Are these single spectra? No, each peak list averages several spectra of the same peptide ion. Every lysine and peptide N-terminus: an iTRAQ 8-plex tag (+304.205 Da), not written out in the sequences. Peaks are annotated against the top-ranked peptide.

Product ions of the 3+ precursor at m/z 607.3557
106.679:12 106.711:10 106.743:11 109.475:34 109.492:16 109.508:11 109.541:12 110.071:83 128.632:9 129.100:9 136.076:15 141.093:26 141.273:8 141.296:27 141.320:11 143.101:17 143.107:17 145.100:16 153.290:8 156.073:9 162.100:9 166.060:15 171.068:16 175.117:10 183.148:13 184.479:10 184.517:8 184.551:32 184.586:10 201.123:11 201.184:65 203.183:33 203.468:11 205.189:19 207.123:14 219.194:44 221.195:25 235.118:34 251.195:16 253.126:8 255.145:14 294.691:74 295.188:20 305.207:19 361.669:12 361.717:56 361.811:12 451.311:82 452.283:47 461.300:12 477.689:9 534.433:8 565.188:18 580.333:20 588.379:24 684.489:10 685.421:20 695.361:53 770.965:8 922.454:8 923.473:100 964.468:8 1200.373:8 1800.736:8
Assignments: 451.311 is y1 +K, 588.379 is y2 +H, 294.691 is y2^2, 685.421 is y3 +P, 452.283 is b1 +F, 580.333 is b2 +Q, 695.361 is b3 +D, 923.473 is b5 +LD, 110.071 is imm. H, 305.207 is whole tag, 295.188 is y2^2 M+1
Peptide candidates:
- FQDLDLVPHK | 99%
Formula: C70[13C]14H134N20[15N]2O22; Calculated monoisotopic mass: 1819.0453 Da; From protein: NADH dehydrogenase [ubiquinone] 1 alpha subcomplex subunit 9, mitochondrial (At2g20360, Q9SK66); Stretches of unproven order: L4-D5, L6-V7

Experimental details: Origin (species): Arabidopsis thaliana. Fragmentation method: HCD.